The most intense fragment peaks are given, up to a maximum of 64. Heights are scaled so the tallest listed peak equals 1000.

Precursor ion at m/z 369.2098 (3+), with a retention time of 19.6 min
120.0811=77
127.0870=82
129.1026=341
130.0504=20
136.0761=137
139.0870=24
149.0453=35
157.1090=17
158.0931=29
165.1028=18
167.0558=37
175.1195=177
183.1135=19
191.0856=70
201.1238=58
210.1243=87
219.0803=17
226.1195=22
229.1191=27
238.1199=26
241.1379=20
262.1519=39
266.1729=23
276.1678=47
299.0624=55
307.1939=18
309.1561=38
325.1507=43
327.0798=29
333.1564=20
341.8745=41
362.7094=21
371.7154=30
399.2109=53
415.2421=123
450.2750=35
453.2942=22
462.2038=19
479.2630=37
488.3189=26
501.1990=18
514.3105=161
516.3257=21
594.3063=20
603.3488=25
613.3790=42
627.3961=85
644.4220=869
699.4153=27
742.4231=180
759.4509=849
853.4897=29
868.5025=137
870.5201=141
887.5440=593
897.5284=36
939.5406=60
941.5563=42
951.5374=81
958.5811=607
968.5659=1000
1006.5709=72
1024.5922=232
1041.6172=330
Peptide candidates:
#1 M(ox)AKDLVRTR - high
Modifications: oxidation on M1
Elemental formula: C45H84N16O14S
Precursor error: +0.2 ppm
Matched intensity: 54%
Bond coverage: 7 of 8
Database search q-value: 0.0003
Species: Homo sapiens
Observed mass: 1104.608 Da
Stretches of unproven order: V6-R7
Fragment matches:
120.0811=77 <unassigned>
127.0870=82 <unassigned>
129.1026=341 <unassigned>
130.0504=20 <unassigned>
136.0761=137 <unassigned>
139.0870=24 <unassigned>
149.0453=35 <unassigned>
157.1090=17 <y1-H2O>
158.0931=29 <y1-NH3>
165.1028=18 <unassigned>
167.0558=37 <unassigned>
175.1195=177 <y1>
183.1135=19 <unassigned>
191.0856=70 <a2>
201.1238=58 <internal DL-CO>
210.1243=87 <unassigned>
219.0803=17 <b2>
226.1195=22 <unassigned>
229.1191=27 <internal DL>
238.1199=26 <unassigned>
241.1379=20 <unassigned>
262.1519=39 <unassigned>
266.1729=23 <y4²⁺>
276.1678=47 <y2>
299.0624=55 <unassigned>
307.1939=18 <unassigned>
309.1561=38 <unassigned>
325.1507=43 <unassigned>
327.0798=29 <unassigned>
333.1564=20 <unassigned>
341.8745=41 <unassigned>
362.7094=21 <unassigned>
371.7154=30 <y6-NH3²⁺>
399.2109=53 <unassigned>
415.2421=123 <y3-NH3>
450.2750=35 <unassigned>
453.2942=22 <unassigned>
462.2038=19 <b4>
479.2630=37 <unassigned>
488.3189=26 <unassigned>
501.1990=18 <unassigned>
514.3105=161 <y4-NH3>
516.3257=21 <unassigned>
594.3063=20 <unassigned>
603.3488=25 <unassigned>
613.3790=42 <unassigned>
627.3961=85 <y5-NH3>
644.4220=869 <y5>
699.4153=27 <unassigned>
742.4231=180 <y6-NH3>
759.4509=849 <y6>
853.4897=29 <unassigned>
868.5025=137 <unassigned>
870.5201=141 <y7-NH3>
887.5440=593 <y7>
897.5284=36 <unassigned>
939.5406=60 <unassigned>
941.5563=42 <y8-NH3>
951.5374=81 <unassigned>
958.5811=607 <y8>
968.5659=1000 <unassigned>
1006.5709=72 <unassigned>
1024.5922=232 <unassigned>
1041.6172=330 <unassigned>

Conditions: This sample is of Homo sapiens origin. Sample details: material: lung tumor tissue; clinical group: non-small cell lung carcinoma; extract: MHC class I immunoprecipitation (W6/32), eluted peptides. Enzyme field: none; sample not digested. The experiment used orbitrap as its mass spectrometer.